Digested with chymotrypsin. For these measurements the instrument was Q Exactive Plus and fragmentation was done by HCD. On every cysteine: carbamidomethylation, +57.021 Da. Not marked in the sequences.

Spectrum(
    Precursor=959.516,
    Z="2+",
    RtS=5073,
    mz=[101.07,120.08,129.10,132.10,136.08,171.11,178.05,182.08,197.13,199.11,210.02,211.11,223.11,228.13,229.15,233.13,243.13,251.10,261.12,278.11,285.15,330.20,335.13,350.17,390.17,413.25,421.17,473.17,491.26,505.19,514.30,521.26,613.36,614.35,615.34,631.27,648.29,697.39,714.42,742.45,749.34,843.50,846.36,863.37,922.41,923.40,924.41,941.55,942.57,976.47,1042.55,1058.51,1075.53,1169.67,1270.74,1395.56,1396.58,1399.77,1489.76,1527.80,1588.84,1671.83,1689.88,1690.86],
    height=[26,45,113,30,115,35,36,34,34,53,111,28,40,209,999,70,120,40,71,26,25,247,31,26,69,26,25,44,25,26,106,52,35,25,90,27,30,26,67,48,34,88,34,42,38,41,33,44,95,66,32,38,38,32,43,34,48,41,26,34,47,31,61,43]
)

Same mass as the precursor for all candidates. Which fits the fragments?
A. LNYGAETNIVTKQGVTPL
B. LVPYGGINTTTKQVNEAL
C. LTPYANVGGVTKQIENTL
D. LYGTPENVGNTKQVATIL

Choose A, LNYGAETNIVTKQGVTPL.

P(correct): 0.99
Peaks accounted for: 132.10: y1, 229.15: y2, 330.20: y3, 614.35: y6, 742.45: y7, 843.50: y8, 942.57: y9, 1169.67: y11, 1270.74: y12, 1399.77: y13, 228.13: b2, 648.29: b6, 749.34: b7, 863.37: b8, 976.47: b9, 1075.53: b10, 1489.76: b14, 1588.84: b15, 1689.88: b16, 211.11: b2-NH3, 631.27: b6-NH3, 846.36: b8-NH3, 1058.51: b10-NH3, 171.11: int TP-CO, 199.11: int TP, 278.11: int NY, 285.15: int QGV, 335.13: int NYG, 413.25: int KQGV, 421.17: int YGAE, 101.07: Imm-Q, 136.08: Imm-Y